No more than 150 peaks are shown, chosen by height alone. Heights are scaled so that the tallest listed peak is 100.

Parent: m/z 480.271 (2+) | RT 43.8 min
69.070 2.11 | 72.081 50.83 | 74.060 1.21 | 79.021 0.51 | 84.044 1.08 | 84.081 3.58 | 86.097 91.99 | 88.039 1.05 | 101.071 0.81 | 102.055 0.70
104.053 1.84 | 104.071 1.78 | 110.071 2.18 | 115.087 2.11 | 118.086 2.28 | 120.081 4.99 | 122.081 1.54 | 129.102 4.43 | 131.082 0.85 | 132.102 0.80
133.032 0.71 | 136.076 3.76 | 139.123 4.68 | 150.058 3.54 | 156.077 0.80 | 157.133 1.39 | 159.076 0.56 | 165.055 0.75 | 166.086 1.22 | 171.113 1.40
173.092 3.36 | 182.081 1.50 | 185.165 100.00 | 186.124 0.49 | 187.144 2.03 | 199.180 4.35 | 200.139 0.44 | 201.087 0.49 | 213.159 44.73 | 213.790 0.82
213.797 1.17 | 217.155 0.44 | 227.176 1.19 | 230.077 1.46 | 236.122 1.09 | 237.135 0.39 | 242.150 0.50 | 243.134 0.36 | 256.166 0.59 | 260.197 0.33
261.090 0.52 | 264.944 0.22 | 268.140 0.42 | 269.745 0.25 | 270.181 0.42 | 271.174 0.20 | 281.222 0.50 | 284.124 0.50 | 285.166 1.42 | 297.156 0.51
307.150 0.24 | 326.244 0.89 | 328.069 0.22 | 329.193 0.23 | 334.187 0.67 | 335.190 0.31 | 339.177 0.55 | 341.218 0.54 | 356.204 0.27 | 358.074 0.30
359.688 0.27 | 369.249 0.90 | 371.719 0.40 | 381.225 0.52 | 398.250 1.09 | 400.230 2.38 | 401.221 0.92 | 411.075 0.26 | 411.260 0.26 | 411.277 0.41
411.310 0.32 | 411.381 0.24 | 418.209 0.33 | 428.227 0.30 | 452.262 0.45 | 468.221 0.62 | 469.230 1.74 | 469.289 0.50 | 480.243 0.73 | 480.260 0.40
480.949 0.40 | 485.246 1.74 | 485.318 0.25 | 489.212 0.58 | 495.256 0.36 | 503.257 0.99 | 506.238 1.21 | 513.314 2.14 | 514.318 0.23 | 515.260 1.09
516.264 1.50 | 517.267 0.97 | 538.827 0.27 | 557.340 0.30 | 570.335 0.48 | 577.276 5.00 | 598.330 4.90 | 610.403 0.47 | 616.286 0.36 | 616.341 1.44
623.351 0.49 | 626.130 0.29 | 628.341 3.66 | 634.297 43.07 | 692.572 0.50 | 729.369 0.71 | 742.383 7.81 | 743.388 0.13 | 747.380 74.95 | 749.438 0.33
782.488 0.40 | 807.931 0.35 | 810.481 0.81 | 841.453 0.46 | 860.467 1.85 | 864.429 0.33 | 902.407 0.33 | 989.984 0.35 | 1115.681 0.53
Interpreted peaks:
150.058 y1 +M
506.238 y4 +RAE
577.276 y5 +A
634.297 y6 +G
747.380 y7 +I
860.467 y8 +I
213.159 b2 +VI
326.244 b3 +I
610.403 b6 +GAR
810.481 b8 +AE
261.090 y2-H2O
489.212 y4-NH3
616.286 y6-H2O
729.369 y7-H2O
185.165 a2
782.488 a8
171.113 IG internal
173.092 AE-CO internal
199.180 II-CO internal
201.087 AE internal
227.176 II internal
242.150 IGA internal
285.166 GAR internal
356.204 GARA internal
398.250 IGAR internal
428.227 ARAE internal
72.081 imm. V
84.044 imm. E-H2O
86.097 imm. L/I
102.055 imm. E
104.053 imm. M
Ranked matches:
* VIIGARAEM - confident
Chemical formula: C41H74N12O12S | Intensity explained: 81% | Cleavages seen: 7 of 8 | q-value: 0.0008 | Protein: Diablo IAP-binding mitochondrial protein (DIABLO, Q9NR28) | Residues whose order the peaks leave open: A7-E8

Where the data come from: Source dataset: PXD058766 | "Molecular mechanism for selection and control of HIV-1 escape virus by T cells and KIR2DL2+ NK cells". Species listed for the study: Homo sapiens and Human immunodeficiency virus 1. Experimental condition: strain: CD4.221-C*12:02; material: B lymphoblastoid cells; treatment: HIV-1 NL4-3 PolV472A infection; genotype: virus Pol V472A mutant; time: 3 days post infection; extract: HLA class I peptides (W6/32 immunoprecipitation); fraction: odd fraction pool. Digestion: none; peptides measured without protease treatment. Acquisition was done on Q Exactive HF.